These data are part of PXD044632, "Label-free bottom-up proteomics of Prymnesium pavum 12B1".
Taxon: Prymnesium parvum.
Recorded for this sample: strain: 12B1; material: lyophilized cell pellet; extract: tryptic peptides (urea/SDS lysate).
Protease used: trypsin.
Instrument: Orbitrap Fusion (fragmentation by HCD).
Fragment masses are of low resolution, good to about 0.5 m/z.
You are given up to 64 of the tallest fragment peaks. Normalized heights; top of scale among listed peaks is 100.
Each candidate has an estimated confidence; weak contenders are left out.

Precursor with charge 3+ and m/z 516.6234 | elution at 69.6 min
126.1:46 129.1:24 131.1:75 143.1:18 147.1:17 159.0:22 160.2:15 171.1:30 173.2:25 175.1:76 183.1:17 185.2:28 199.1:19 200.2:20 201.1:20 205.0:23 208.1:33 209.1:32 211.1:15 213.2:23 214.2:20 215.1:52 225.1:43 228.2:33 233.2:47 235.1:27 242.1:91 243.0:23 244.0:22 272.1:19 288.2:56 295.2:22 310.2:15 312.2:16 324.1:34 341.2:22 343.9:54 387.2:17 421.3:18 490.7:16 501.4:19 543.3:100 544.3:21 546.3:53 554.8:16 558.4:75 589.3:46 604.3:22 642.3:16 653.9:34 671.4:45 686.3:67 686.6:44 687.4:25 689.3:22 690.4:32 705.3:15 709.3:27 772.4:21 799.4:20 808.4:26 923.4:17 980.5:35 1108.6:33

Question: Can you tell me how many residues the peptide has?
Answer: 14 residues in total.

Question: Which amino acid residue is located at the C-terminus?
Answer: R = arginine.

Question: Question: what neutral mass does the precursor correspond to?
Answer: M = (m/z − 1.00728) × 3 = 1546.848 Da.

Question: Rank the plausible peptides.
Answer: LQVVQGDHLGNVLR
Probability correct: 0.99

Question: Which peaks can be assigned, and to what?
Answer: b2 at 242.1; y1 at 175.1; y5 at 558.4; y2 at 288.2; y6 at 671.4; b2-NH3 at 225.1; y9 at 980.5; y12++ at 653.9; y10 at 1108.6; y7 at 808.4; b3 at 341.2; y11++ at 604.3; y4 at 501.4; y8 at 923.4; y3 at 387.2; y10++ at 554.8; y9++ at 490.7

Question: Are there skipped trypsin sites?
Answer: Missed cleavages: none.

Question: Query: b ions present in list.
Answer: b2 and b3.

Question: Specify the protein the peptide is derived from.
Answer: Endothelin-converting enzyme 1 (AB1Y20_018229, A0AB34JNN3), residues 436 to 449.